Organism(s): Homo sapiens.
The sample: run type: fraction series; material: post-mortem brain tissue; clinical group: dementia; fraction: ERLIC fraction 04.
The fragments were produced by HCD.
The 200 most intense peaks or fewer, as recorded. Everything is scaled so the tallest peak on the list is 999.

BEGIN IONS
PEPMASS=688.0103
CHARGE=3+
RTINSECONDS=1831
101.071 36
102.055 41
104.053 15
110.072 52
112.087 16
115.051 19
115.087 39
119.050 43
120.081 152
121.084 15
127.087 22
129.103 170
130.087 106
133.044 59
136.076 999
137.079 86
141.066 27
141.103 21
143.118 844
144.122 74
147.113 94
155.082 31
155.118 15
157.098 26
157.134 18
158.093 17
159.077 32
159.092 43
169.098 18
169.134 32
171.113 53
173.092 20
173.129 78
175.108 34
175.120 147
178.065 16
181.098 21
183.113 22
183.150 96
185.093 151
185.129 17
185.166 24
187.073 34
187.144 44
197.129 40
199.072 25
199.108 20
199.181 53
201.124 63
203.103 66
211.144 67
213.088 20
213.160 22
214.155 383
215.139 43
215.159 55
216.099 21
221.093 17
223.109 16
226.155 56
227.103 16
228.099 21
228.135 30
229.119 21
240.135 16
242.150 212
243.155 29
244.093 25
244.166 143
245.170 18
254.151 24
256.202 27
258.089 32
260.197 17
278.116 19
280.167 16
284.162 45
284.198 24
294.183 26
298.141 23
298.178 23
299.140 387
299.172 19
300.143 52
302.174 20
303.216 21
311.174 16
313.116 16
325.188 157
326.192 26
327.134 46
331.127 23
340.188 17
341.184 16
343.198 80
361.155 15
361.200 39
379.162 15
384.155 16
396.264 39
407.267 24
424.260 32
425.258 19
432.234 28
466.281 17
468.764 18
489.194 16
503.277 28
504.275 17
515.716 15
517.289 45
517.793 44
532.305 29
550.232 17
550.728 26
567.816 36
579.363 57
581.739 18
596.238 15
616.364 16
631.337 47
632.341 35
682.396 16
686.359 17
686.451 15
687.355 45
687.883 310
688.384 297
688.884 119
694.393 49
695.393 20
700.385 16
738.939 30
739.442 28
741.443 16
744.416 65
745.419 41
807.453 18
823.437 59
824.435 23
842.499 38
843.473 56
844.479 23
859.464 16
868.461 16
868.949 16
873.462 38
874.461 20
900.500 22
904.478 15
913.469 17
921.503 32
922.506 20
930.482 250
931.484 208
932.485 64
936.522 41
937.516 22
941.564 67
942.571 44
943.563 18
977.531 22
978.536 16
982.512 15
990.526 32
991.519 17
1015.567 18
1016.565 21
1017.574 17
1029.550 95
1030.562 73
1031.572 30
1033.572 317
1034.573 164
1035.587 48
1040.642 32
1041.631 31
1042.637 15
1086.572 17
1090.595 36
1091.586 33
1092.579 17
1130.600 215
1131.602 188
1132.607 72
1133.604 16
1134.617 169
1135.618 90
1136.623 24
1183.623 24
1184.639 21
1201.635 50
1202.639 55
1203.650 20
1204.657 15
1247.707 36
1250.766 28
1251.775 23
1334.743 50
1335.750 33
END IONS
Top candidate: YYGGESASITPLEDLYKR - 0.99
Modified residues: none | Molecular formula: C93H140N22O31 | Calculated monoisotopic mass: 2061.0055 Da | Mass error: +1.7 ppm | Matched intensity: 28% | From protein: Rab GDP dissociation inhibitor beta (GDI2, P50395) | Location: 38-55 | Taxon: Homo sapiens | Measured neutral mass: 2061.009 Da | Order taken from the database: G4-A7
Assignments:
- imm E, 102.055
- imm R-NH3, 112.087
- imm Y, 136.076
- imm Y isotope, 137.079
- y1-NH3, 158.093
- y1, 175.120
- GGE internal, 244.093
- YGG internal, 278.116
- SIT-H2O internal, 284.162
- a2, 299.140
- a2 isotope, 300.143
- SIT internal, 302.174
- y2, 303.216
- b2, 327.134
- GGES internal, 331.127
- PLE internal, 340.188
- b3, 384.155
- y3, 466.281
- y7²⁺, 468.764
- y8²⁺, 517.289
- y8²⁺ isotope, 517.793
- y9²⁺, 567.816
- y4, 579.363
- y5, 694.393
- y5 isotope, 695.393
- y6, 823.437
- y6 isotope, 824.435
- y16²⁺, 868.461
- y7, 936.522
- y8-H2O, 1015.567
- y8-H2O isotope, 1016.565
- y8-H2O 2nd isotope, 1017.574
- y8, 1033.572
- y8 isotope, 1034.573
- y9, 1134.617
- y9 isotope, 1135.618
- y9 2nd isotope, 1136.623
- y10, 1247.707
- y11, 1334.743
- y11 isotope, 1335.750